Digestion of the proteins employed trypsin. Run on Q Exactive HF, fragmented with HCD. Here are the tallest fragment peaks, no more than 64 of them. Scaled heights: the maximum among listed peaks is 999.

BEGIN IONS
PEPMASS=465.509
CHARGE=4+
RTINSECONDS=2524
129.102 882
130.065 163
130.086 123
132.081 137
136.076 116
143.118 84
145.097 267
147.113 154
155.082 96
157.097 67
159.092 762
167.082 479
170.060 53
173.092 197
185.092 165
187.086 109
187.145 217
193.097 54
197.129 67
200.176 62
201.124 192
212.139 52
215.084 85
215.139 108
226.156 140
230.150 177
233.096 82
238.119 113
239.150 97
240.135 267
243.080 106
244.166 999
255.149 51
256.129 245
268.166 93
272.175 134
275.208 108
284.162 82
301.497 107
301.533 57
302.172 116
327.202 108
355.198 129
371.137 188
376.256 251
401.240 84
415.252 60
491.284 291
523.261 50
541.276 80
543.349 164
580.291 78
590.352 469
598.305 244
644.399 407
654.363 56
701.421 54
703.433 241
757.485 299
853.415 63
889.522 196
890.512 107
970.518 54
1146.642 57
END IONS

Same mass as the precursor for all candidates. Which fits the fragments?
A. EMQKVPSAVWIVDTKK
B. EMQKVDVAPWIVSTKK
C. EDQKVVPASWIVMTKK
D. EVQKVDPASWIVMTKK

(A)
Matches (b and y ions) = 9 for A, 3 for B, 4 for C and 4 for D.

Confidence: confident
Identified fragments: 129.102: y1-H2O, 159.092: immonium W, 590.352: y5, 491.284: y4, 376.256: y3, 256.129: internal PSA, 598.305: b5-H2O, 703.433: y6, 889.522: y7, 371.137: b3-H2O, 147.113: y1, 355.198: internal VPSA, 130.086: y1-NH3, 238.119: internal PSA-H2O, 275.208: y2, 243.080: b2-H2O, 233.096: a2, 284.162: internal VPS, 541.276: internal PSAVW, 853.415: b8-H2O, 1146.642: y10, 654.363: internal PSAVWI, 970.518: b9